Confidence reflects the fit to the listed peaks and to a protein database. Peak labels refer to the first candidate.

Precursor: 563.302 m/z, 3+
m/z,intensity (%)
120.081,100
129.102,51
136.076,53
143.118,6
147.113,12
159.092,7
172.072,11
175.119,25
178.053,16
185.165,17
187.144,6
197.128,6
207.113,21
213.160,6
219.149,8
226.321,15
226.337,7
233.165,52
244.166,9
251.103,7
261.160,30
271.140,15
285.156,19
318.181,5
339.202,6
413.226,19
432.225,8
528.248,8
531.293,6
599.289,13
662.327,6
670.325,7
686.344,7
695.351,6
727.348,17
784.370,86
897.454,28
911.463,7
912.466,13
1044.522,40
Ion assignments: 175.119 (y1+) | 413.226 (y3+) | 528.248 (y4+) | 599.289 (y5+) | 670.325 (y6+) | 727.348 (y7+) | 784.370 (y8+) | 897.454 (y9+) | 1044.522 (y10+) | 261.160 (b2+) | 531.293 (b5+) | 233.165 (a2+) | 172.072 (int. NG) | 271.140 (int. VNG) | 285.156 (int. NGI) | 318.181 (int. GIF) | 432.225 (int. NGIF) | 120.081 (Imm-F)
Shortlist: {"IFVNGIFIGGAADTHR": 0.99}
PTMs: none
Elemental formula: C77H118N22O21
Theoretical neutral mass: 1686.8842 Da
Matched intensity: 62%
Backbone bonds with an ion: 11 of 15
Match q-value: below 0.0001
Residues the ladder does not order: I1-F2, V3-G5, T14-H15

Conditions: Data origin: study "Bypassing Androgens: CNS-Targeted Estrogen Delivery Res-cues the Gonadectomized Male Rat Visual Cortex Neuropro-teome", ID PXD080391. Taxonomy: Rattus norvegicus. Sample details: strain: Brown Norway; material: visual cortex; treatment: orchiectomy. The proteins underwent trypsin digestion. Acquisition instrument: Orbitrap Exploris 480.